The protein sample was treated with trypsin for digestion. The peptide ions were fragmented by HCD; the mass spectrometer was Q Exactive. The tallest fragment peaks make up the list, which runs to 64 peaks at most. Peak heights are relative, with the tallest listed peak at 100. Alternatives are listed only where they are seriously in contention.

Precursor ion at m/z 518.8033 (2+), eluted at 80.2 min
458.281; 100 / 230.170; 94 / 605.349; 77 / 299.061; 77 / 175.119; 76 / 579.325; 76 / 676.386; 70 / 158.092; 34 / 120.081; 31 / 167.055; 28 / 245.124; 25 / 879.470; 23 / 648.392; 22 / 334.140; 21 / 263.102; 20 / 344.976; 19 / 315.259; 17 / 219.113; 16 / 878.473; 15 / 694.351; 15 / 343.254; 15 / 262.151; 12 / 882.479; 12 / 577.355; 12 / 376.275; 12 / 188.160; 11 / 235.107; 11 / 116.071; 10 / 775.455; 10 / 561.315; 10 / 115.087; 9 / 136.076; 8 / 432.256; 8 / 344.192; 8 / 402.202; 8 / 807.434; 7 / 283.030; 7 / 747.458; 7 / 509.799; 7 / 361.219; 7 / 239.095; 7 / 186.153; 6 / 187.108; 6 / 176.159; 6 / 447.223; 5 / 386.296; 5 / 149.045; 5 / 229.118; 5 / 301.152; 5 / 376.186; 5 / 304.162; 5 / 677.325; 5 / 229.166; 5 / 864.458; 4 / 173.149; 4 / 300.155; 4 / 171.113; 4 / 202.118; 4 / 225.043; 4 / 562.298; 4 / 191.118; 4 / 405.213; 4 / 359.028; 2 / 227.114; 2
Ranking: {"[TMT6plex]-LDFAVSR": 0.99}
Error: +0.4 ppm
Intensity explained: 71%
Backbone bonds with an ion: 6 of 6
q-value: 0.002
Observed mass: 1035.592 Da
Peak labels: 458.281 = b2+, 230.170 = cleaved tag, 605.349 = b3+, 175.119 = y1+, 579.325 = y5+, 676.386 = b4+, 158.092 = y1-NH3+, 120.081 = Imm-F, 245.124 = y2-NH3+, 648.392 = a4+, 334.140 = DFA internal, 263.102 = DF internal, 315.259 = a1+, 219.113 = FA internal, 694.351 = y6+, 343.254 = b1+, 262.151 = y2+, 577.355 = a3+, 235.107 = DF-CO internal, 775.455 = b5+, 561.315 = y5-H2O+, 432.256 = y4+, 344.192 = y3-NH3+, 747.458 = a5+, 509.799 = prec-H2O++, 361.219 = y3+, 187.108 = VS internal, 677.325 = y6-NH3+, 171.113 = AV internal, 562.298 = y5-NH3+, 191.118 = FA-CO internal, 405.213 = FAVS internal